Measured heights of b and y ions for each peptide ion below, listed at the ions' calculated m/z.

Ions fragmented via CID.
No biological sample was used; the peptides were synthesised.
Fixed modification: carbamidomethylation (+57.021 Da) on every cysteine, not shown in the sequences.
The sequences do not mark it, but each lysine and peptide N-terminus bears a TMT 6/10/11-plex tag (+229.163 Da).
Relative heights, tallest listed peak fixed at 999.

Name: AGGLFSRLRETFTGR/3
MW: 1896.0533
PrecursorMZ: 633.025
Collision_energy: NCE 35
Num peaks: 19
301.207 27 b1+
415.250 13 b3+
459.772 40 b7++
480.257 27 y4+
490.270 27 y8++
516.314 13 b8++
528.334 67 b4+
568.320 13 y9++
581.304 999 y5+
594.364 160 b9++
658.885 40 b10++
675.403 53 b5+
710.347 93 y6+
762.435 40 b6+
770.423 13 y13++
782.943 27 b12++
798.934 27 y14++
833.467 27 b13++
861.978 186 b14++

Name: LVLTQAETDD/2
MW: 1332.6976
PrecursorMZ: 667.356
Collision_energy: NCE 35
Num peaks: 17
249.072 122 y2+
343.254 111 b1+
350.119 389 y3+
442.323 300 b2+
479.162 244 y4+
550.199 477 y5+
555.407 600 b3+
656.454 233 b4+
678.258 67 y6+
779.305 289 y7+
784.513 855 b5+
855.550 600 b6+
892.389 255 y8+
984.593 999 b7+
991.458 78 y9+
1085.640 266 b8+
1200.667 22 b9+

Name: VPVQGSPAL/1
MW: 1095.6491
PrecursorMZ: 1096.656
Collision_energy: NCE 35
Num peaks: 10
329.239 110 b1+
426.291 30 b2+
525.360 150 b3+
572.304 60 y6+
653.418 260 b4+
710.440 220 b5+
768.425 999 y8+
797.472 969 b6+
894.525 20 b7+
965.562 310 b8+

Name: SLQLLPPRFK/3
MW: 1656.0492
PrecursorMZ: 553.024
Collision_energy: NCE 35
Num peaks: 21
188.642 30 y1++
317.202 110 b1+
340.226 20 y3++
376.276 190 y1+
388.753 50 y4++
430.286 160 b2+
437.279 460 y5++
493.821 90 y6++
523.344 340 y2+
558.345 400 b3+
567.863 150 b8++
614.392 180 y8++
641.398 110 b9++
670.934 210 y9++
671.429 999 b4+
679.445 30 y3+
776.498 60 y4+
784.513 739 b5+
873.551 410 y5+
986.635 50 y6+
1099.719 30 y7+

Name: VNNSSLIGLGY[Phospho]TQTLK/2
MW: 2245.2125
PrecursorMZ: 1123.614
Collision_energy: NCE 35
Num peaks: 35
329.239 40 b1+
376.276 240 y1+
443.282 70 b2+
489.360 140 y2+
557.324 110 b3+
590.407 100 y3+
616.828 40 y8++
644.357 130 b4+
645.339 30 y9++
701.881 50 y10++
718.466 70 y4+
731.389 240 b5+
801.939 50 y12++
819.514 150 y5+
844.473 529 b6+
845.455 150 y13++
957.557 989 b7+
959.498 30 y15++
1014.578 350 b8+
1062.543 80 y6+
1127.662 70 b9+
1184.684 90 b10+
1232.649 150 y8+
1289.670 999 y9+
1402.754 310 y10+
1427.713 110 b11+
1515.839 130 y11+
1528.761 20 b12+
1602.870 100 y12+
1656.820 80 b13+
1689.903 70 y13+
1757.867 10 b14+
1803.946 40 y14+
1870.951 70 b15+
1917.988 70 y15+

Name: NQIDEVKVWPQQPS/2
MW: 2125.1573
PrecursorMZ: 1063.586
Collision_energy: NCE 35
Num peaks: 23
472.272 30 b2+
556.273 90 y5+
585.356 30 b3+
643.379 100 b7++
692.914 150 b8++
700.383 160 b4+
742.352 80 y6+
785.953 370 b9++
827.954 70 y12++
829.425 60 b5+
834.480 20 b10++
898.509 160 b11++
928.494 60 b6+
962.538 999 b12++
1011.065 20 b13++
1198.678 40 y8+
1285.752 100 b7+
1297.747 20 y9+
1384.820 230 b8+
1426.789 70 y10+
1541.816 20 y11+
1570.899 340 b9+
1796.011 20 b11+

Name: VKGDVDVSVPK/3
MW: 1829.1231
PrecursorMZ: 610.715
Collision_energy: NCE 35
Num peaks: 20
237.168 30 y2++
329.239 20 b1+
343.752 20 b2++
376.276 70 y1+
429.776 579 b4++
473.328 999 y2+
479.310 80 b5++
536.824 599 b6++
572.397 90 y3+
586.358 320 b7++
629.874 519 b8++
659.429 150 y4+
679.408 420 b9++
751.453 50 y10++
758.497 240 y5+
858.545 10 b4+
873.524 30 y6+
972.593 130 y7+
1072.640 20 b6+
1357.809 20 b9+

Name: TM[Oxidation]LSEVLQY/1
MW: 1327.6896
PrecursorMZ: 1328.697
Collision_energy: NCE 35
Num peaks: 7
478.253 30 b2+
591.337 60 b3+
678.369 60 b4+
807.412 390 b5+
906.480 719 b6+
1019.564 749 b7+
1147.623 999 b8+

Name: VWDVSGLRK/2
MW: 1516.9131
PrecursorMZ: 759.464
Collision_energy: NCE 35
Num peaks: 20
329.239 190 b1+
376.276 300 y1+
444.795 440 y6++
502.309 30 y7++
515.318 100 b2+
532.377 60 y2+
571.830 40 b8++
595.348 50 y8++
630.345 999 b3+
645.461 40 y3+
702.482 90 y4+
729.413 200 b4+
789.514 150 y5+
816.445 60 b5+
873.467 40 b6+
888.583 839 y6+
986.551 70 b7+
1003.610 140 y7+
1142.652 170 b8+
1189.689 360 y8+

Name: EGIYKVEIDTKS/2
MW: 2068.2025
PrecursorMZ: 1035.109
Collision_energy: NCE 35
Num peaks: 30
359.213 50 b1+
416.234 70 b2+
463.308 50 y2+
529.318 100 b3+
564.355 819 y3+
574.858 30 b6++
639.379 90 b7++
679.382 160 y4+
689.421 50 y8++
692.382 90 b4+
695.921 30 b8++
753.434 350 b9++
770.953 120 y9++
792.466 210 y5+
803.958 60 b10++
827.495 30 y10++
856.006 370 y11++
921.509 260 y6+
982.587 490 b11++
1020.577 160 y7+
1049.640 270 b5+
1148.708 240 b6+
1277.751 300 b7+
1377.835 100 y8+
1390.835 160 b8+
1505.862 999 b9+
1540.899 110 y9+
1606.909 50 b10+
1653.983 10 y10+
1711.004 70 y11+

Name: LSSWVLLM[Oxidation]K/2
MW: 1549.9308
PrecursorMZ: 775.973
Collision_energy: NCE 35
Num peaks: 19
343.254 509 b1+
375.243 30 y4++
376.276 589 y1+
430.286 340 b2+
517.318 330 b3+
523.311 410 y2+
561.333 10 y7++
604.849 30 y8++
636.395 559 y3+
703.398 669 b4+
749.479 719 y4+
802.466 999 b5+
848.548 400 y5+
915.550 819 b6+
1028.634 659 b7+
1034.627 220 y6+
1121.659 220 y7+
1175.670 260 b8+
1208.691 500 y8+